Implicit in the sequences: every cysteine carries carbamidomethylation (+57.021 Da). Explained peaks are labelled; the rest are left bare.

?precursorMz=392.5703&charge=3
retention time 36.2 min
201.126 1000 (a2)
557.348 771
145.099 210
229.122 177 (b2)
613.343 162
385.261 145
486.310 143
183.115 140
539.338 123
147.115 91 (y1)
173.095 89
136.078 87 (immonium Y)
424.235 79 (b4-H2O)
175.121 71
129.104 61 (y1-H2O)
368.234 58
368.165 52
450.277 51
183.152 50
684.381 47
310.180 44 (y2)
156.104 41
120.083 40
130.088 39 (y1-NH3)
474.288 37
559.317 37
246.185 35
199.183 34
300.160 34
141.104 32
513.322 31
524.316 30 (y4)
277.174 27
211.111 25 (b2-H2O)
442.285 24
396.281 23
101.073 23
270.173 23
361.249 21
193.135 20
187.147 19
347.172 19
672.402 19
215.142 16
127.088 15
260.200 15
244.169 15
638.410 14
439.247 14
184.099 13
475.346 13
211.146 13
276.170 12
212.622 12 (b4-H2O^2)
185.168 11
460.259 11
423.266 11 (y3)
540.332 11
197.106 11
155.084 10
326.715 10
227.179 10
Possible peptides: {"EVGRPITLYK": "high, 99%"}
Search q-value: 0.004; Measured neutral mass: 1174.689 Da; Order not shown by the fragments: E1-V2, G3-I6

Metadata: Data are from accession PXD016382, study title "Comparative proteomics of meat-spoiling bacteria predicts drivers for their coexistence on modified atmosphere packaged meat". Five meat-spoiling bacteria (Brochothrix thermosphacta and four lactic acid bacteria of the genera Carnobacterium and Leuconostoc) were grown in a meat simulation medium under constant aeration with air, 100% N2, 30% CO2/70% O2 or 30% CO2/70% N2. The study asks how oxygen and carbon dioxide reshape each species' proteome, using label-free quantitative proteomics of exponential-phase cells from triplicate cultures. Digestion enzyme: trypsin. The instrument was Q Exactive HF-X, and the fragmentation method was HCD.